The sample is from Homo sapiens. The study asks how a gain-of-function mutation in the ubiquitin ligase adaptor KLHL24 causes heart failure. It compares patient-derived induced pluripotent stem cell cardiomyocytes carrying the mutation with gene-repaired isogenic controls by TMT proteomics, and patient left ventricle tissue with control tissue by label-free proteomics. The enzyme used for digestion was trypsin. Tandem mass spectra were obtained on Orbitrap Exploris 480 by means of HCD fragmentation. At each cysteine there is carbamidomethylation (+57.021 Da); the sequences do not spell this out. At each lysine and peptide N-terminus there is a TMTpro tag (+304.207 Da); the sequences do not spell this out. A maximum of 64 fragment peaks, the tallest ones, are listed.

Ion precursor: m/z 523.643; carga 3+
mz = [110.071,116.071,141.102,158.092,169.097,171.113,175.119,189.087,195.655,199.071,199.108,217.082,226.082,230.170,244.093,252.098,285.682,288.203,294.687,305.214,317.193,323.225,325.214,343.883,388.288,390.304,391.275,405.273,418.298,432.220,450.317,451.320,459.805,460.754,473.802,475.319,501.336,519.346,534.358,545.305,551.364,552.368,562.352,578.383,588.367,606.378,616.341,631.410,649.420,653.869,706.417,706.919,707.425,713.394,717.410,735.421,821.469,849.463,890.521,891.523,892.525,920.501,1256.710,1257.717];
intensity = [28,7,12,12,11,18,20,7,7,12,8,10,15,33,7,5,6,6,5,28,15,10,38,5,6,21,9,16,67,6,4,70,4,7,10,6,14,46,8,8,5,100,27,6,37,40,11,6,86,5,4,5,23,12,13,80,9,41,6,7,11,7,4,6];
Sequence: ITSENAPTK
Confidence: almost certain
Calculated monoisotopic mass: 1567.9067 Da
Matched intensity: 71%
Bond coverage: 8 of 8
Source protein: Pleckstrin homology domain-containing family A member 5 (PLEKHA5, Q9HAU0)
Residues: 280-288
Species: Homo sapiens
Neutral mass: 1567.907 Da
Peak assignments: 141.102: int. AP-CO, 169.097: int. AP, 171.113: int. PT-CO, 189.087: int. TS, 199.071: int. SE-H2O, 199.108: int. PT, 217.082: int. SE, 226.082: int. EN-H2O, 244.093: int. EN, 305.214: tag ion, 325.214: y3^2, 390.304: a1, 418.298: b1, 451.320: y1, 501.336: b2-H2O, 519.346: b2, 534.358: y2-H2O, 552.368: y2, 578.383: a3, 588.367: b3-H2O, 606.378: b3, 631.410: y3-H2O, 649.420: y3, 707.425: a4, 717.410: b4-H2O, 735.421: b4, 821.469: a5, 849.463: b5, 920.501: b6